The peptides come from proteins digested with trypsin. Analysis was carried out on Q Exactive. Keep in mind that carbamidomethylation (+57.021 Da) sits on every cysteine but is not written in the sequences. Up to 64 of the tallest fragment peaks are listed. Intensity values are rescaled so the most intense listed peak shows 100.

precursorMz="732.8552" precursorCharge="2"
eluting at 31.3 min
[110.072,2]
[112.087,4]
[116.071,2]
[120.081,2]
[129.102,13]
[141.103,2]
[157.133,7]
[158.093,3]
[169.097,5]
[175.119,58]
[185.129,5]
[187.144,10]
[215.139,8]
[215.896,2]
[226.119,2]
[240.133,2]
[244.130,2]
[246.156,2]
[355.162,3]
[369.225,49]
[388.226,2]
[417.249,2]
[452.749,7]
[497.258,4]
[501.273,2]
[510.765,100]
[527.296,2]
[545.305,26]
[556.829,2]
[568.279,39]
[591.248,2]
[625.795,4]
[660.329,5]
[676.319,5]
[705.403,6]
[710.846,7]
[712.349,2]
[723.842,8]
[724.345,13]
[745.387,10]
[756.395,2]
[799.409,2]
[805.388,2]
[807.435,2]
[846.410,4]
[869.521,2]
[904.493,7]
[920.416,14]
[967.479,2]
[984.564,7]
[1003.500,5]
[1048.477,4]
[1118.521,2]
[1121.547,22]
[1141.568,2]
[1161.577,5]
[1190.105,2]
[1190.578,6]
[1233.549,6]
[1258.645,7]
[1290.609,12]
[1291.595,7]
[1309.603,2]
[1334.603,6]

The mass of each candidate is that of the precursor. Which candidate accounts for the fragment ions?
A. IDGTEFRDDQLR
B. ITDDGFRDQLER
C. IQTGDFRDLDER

B; ITDDGFRDQLER. Matched b and y fragment ions: 3 for A, 13 for B and 3 for C.

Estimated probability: 0.99
Labelled peaks:
112.087 immonium R-NH3
120.081 immonium F
158.093 y(1)-NH3
175.119 y(1)
187.144 a(2)
215.139 b(2)
417.249 y(3)
510.765 y(8)++
527.296 y(4)-H2O
545.305 y(4)
568.279 y(9)++
625.795 y(10)++
660.329 y(5)
676.319 y(11)++
723.842 precursor-H2O++
724.345 precursor-NH3++
799.409 y(6)-NH3
805.388 b(7)
920.416 b(8)
1003.500 y(8)-NH3
1048.477 b(9)
1118.521 y(9)-NH3
1233.549 y(10)-NH3
1290.609 b(11)
1334.603 y(11)-NH3